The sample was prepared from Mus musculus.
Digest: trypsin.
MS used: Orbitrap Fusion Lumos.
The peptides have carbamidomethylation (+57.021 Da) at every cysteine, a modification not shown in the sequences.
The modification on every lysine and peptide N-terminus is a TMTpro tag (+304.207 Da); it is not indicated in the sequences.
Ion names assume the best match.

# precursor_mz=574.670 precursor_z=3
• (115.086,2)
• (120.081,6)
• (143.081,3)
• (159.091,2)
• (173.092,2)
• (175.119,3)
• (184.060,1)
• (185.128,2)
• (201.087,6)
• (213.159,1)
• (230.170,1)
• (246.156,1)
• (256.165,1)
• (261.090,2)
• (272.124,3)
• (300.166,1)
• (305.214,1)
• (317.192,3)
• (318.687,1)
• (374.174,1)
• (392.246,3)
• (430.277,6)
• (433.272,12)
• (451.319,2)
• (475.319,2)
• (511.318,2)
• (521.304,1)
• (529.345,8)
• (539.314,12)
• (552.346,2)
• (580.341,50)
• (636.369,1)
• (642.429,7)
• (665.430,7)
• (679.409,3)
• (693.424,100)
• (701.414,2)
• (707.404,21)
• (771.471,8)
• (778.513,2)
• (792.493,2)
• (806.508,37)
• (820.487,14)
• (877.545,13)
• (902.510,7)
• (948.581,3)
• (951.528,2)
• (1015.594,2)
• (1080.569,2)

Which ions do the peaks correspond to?
y1 +R (175.12); y2 +A (246.16); y3 +A (317.19); y4 +L (430.28); y5 +V (529.35); y6 +L (642.43); y7 +E (771.47); y8 +M (902.51); y9 +L (1015.59); b1 +S (392.25); b2 +F (539.31); b3 +P (636.37); b4 +A (707.40); b5 +L (820.49); b6 +M (951.53); b7 +E (1080.57); y3-NH3 (300.17); b2-H2O (521.30); a2 (511.32); a4 (679.41); a5 (792.49); internal LAA (256.17); internal LME (374.17); imm. F (120.08); cleaved tag (305.21)

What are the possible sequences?
* SFPALMELVLAAR: 0.99

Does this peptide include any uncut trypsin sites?
The peptide contains none.

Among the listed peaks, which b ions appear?
b1, b2, b3, b4, b5, b6 and b7.